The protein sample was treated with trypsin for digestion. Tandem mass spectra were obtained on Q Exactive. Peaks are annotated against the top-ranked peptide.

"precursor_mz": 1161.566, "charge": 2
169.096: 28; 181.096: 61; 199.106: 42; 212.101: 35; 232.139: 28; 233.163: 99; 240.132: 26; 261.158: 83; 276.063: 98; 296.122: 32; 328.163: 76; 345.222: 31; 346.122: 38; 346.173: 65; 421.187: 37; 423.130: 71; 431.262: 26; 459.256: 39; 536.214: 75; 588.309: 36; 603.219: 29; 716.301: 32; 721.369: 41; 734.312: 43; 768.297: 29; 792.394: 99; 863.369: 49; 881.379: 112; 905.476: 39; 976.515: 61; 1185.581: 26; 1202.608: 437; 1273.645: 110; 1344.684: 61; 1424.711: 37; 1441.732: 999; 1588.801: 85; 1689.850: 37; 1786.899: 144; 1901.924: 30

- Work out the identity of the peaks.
  232.139 -> y2 | 345.222 -> y3 | 588.309 -> y5 | 792.394 -> y7 | 905.476 -> y8 | 976.515 -> y9 | 1202.608 -> y11 | 1273.645 -> y12 | 1344.684 -> y13 | 1441.732 -> y14 | 721.369 -> y14²⁺ | 1588.801 -> y15 | 1689.850 -> y16 | 1786.899 -> y17 | 1901.924 -> y18 | 261.158 -> b2 | 421.187 -> b3 | 536.214 -> b4 | 734.312 -> b6 | 881.379 -> b7 | 1185.581 -> y11-NH3 | 1424.711 -> y14-NH3 | 716.301 -> b6-H2O | 863.369 -> b7-H2O | 233.163 -> a2 | 169.096 -> int(PA) | 181.096 -> int(PT-H2O) | 199.106 -> int(PT) | 240.132 -> int(PAA) | 276.063 -> int(C(cam)D) | 328.163 -> int(PTF-H2O) | 346.173 -> int(PTF) | 423.130 -> int(FC(cam)D)

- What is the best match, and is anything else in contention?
  LFC(cam)DPTFPAAPEALGFNELGR, 99%

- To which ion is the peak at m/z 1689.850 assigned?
  m/z: 1689.850 | Ion: y16 | Description: the last 16 residues (TFPAAPEALGFNELGR), charge 1+

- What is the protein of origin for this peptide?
  calpain-2 (LOC115583005, A0A671UTC0), residues 45 to 65 (other genes whose proteins hold it: 2).

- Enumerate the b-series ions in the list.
  b2, b3, b4, b6 and b7.

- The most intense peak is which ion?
  m/z 1441.732 is assigned as y14, that is, the last 14 residues (PAAPEALGFNELGR), charge 1+.